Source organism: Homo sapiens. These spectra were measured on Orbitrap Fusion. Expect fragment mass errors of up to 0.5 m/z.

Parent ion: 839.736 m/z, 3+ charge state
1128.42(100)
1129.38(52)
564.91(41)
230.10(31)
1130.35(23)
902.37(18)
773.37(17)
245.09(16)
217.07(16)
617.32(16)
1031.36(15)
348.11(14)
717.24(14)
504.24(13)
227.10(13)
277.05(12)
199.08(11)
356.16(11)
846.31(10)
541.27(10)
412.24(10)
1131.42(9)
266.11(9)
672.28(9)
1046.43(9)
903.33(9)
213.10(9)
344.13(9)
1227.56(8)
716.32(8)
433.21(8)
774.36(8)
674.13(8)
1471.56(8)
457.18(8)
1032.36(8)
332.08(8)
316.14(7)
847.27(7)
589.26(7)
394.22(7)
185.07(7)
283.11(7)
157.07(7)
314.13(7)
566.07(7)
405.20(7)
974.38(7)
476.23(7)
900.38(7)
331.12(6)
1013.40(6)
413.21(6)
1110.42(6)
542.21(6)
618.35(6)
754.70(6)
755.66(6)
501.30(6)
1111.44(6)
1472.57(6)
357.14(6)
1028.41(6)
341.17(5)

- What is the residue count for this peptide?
  It contains 22 residues.

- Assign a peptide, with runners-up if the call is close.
  GVFEAIVDQSPFVPEETMEEQK(+8.01)
Confidence: very high, 99%

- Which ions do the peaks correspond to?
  {"b2": 157.07, "b4 2+": 217.07, "y2-NH3": 266.11, "y2": 283.11, "y3-H2O": 394.22, "a4": 405.20, "y3": 412.24, "b4": 433.21, "a5": 476.23, "b5": 504.24, "y4": 541.27, "y9 2+": 564.91, "b6": 617.32, "b6 isotope": 618.35, "y5": 672.28, "b7": 716.32, "y6": 773.37, "y6 isotope": 774.36, "y7": 902.37, "y7 isotope": 903.33, "y8-H2O": 1013.40, "b10-H2O": 1028.41, "y8": 1031.36, "y8 isotope": 1032.36, "b10": 1046.43, "y9-H2O": 1110.42, "y9": 1128.42, "y9 isotope": 1129.38, "y10": 1227.56, "y12": 1471.56, "y12 isotope": 1472.57}

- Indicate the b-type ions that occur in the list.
  b2, b4, b5, b6, b7 and b10.

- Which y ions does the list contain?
  y2, y3, y4, y5, y6, y7, y8, y9, y10 and y12.

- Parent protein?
  Ribosomal RNA processing protein 1 homolog B (RRP1B, Q14684), residues 215 to 236.

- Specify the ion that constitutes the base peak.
  m/z 1128.42 is y9: the last 9 residues (PEETMEEQK), charge 1+.